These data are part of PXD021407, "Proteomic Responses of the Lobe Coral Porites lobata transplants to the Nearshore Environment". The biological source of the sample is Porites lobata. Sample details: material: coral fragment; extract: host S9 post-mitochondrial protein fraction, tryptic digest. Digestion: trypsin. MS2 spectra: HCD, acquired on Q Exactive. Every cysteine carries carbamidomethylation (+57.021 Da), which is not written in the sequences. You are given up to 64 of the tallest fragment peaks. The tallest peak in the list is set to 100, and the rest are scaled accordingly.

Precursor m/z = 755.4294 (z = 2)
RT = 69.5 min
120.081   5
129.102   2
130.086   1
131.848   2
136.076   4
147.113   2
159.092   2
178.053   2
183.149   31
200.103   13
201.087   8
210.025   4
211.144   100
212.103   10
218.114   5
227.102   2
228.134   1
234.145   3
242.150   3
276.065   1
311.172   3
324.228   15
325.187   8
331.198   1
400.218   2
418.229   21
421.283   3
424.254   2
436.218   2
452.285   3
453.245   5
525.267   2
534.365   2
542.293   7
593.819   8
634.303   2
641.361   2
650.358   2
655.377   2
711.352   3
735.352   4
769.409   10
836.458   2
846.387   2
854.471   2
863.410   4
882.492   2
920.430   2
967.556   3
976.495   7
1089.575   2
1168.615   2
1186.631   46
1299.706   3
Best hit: PLIPLLQTTDPSSK 0.99
Elemental formula: C68H116N16O22; Calculated mass: 1508.8450 Da; Backbone bonds with an ion: 10 of 13; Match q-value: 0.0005; Source protein: Peptide-N-glycosidase F N-terminal domain-containing protein (PLOB_00022322, A0ABN8RQ72); Location: 497-510; Protein's organism: Porites lobata; Observed mass: 1508.844 Da; Order taken from the database: P1-L2, T9-D10, P11-S12
Fragment assignments: 147.113 is y1 | 234.145 is y2 | 418.229 is y4 | 634.303 is y6 | 735.352 is y7 | 863.410 is y8 | 976.495 is y9 | 1089.575 is y10 | 1186.631 is y11 | 593.819 is y11++ | 1299.706 is y12 | 650.358 is y12++ | 211.144 is b2 | 324.228 is b3 | 421.283 is b4 | 534.365 is b5 | 129.102 is y1-H2O | 130.086 is y1-NH3 | 400.218 is y4-H2O | 846.387 is y8-NH3 | 1168.615 is y11-H2O | 641.361 is y12-H2O++ | 183.149 is a2 | 242.150 is int. LQ | 452.285 is int. PLLQ